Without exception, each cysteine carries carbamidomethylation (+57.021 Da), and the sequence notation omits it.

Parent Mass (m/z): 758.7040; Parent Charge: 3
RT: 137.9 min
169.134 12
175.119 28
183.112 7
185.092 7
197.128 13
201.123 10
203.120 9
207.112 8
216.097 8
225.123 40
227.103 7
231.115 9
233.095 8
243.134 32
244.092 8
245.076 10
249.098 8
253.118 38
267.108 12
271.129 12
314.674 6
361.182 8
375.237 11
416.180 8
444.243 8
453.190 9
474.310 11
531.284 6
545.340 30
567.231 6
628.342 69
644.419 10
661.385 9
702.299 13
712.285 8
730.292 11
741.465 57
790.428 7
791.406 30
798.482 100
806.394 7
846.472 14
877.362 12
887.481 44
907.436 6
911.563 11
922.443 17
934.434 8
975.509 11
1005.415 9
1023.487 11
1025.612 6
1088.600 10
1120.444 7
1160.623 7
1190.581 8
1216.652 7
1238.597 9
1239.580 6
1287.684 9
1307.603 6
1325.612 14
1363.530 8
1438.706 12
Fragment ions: y1 (175.119) | internal-GAD (244.092) | b2-H2O (249.098) | b2 (267.108) | y3 (375.237) | b3 (453.190) | y4 (474.310) | y5 (545.340) | b4 (567.231) | y6 (644.419) | a5 (702.299) | b5-H2O (712.285) | b5 (730.292) | y7 (741.465) | y8 (798.482) | b6 (877.362) | y9 (911.563) | b8 (1005.415) | y10 (1025.612) | b9 (1120.444) | b11 (1363.530)
Shortlist: {"EHWNYFGADENLGPVAVSIR": "near certain, 99%"}
Modified residues: none | Formula: C103H148N28O31 | Theoretical neutral mass: 2273.0865 Da | Explained intensity: 39% | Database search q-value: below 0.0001 | From protein: Signal-induced proliferation-associated 1-like protein 1 (Sipa1l1, Q8C0T5)

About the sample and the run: The sample is from Mus musculus. Experimental condition: material: whole brain lysate immunoprecipitate; treatment: anti-Gαo IP, GDP; dose: 100 µM nucleotide; extract: gel plug in-gel tryptic digest. The digesting enzyme was trypsin. MS/MS acquired on Q Exactive Plus.